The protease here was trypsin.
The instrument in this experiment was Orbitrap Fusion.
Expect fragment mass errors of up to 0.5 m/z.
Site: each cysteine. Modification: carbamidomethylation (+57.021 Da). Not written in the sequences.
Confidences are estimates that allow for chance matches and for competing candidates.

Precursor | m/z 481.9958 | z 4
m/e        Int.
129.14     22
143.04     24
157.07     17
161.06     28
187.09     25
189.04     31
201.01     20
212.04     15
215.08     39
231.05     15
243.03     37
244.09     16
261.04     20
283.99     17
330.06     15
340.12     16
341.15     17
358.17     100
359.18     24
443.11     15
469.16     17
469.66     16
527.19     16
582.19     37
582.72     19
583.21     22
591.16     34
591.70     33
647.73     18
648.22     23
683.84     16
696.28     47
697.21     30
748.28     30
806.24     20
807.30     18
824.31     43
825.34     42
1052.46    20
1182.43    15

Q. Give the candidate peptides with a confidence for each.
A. STLEEAIEDIKNSHPNK [99%]

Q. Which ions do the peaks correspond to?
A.
ion	m/z
y3	358.17
y6	696.28
y7	824.31
y2-H2O	243.03
y5	582.19
y10++	591.16
b2	189.04
y13++	748.28
a2	161.06
y3 isotope	359.18
y11++	648.22
y2	261.04
y9	1052.46
y10-NH3++ or y10-H2O++	582.72
y8++	469.16
y3-NH3	341.15
y12++	683.84
y3-H2O	340.12
y9++	527.19

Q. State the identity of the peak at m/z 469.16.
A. m/z 469.16 is identified as y8++, representing the last 8 residues (IKNSHPNK), charge 2+.

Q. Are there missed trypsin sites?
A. 1, namely after K11.

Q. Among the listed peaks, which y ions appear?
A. y2, y3, y5, y6, y7, y8, y9, y10, y11, y12 and y13.

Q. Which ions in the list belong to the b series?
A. b2.